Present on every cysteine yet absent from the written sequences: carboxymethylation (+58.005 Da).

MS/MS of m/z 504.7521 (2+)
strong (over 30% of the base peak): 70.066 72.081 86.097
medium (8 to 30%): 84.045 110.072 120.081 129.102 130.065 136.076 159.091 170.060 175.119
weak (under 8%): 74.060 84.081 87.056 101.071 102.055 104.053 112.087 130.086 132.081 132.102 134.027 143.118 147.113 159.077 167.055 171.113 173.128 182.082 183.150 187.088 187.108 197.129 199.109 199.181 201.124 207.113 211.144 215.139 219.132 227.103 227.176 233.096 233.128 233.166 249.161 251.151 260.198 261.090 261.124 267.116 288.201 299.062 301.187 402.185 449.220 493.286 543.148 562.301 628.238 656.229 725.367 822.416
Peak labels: 70.07 -> imm. P, 86.10 -> imm. L/I, 112.09 -> imm. R-NH3, 136.08 -> imm. Y, 159.09 -> imm. W, 175.12 -> y(1), 233.13 -> internal-PY-CO, 261.12 -> internal-PY, 288.20 -> y(2), 449.22 -> y(3), 562.30 -> y(4), 725.37 -> y(5), 822.42 -> y(6)
Top hit: WPYLCLR 0.99
PTMs: only the fixed ones; Monoisotopic mass: 1007.4899 Da; Precursor error: -0.2 ppm; Explained intensity: 47%; Bond coverage: 6 of 6; Residues the ladder does not order: none

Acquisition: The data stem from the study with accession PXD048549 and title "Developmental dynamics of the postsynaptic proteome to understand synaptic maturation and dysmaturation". Species in the dataset: Callithrix jacchus and Mus musculus. Conditions of this sample: health: normal; time: adult; extract: postsynaptic density fraction. The peptides result from digestion with trypsin. The spectra come from Q Exactive HF-X, and fragmentation was by HCD.